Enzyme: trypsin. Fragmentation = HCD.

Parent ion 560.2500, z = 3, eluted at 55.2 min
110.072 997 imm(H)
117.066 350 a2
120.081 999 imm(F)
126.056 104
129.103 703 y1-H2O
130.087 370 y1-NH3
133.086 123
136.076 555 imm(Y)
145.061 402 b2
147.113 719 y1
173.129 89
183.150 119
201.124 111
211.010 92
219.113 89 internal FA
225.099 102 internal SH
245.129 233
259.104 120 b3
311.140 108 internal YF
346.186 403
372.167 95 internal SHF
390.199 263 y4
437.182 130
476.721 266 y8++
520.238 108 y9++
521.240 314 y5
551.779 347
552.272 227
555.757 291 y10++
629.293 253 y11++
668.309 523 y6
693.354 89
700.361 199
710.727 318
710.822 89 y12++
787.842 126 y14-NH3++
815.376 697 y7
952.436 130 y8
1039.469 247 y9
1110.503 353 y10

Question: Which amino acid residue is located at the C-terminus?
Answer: Residue: lysine (K).

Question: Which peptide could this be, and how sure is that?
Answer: SGNYFASHFFMGGEK (0.99)

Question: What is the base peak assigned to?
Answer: The ion imm(F) gives the peak at m/z 120.081; it corresponds to the immonium ion of phenylalanine.

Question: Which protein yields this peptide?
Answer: E3 ubiquitin-protein ligase MGRN1 (MGRN1, O60291), residues 29 to 43.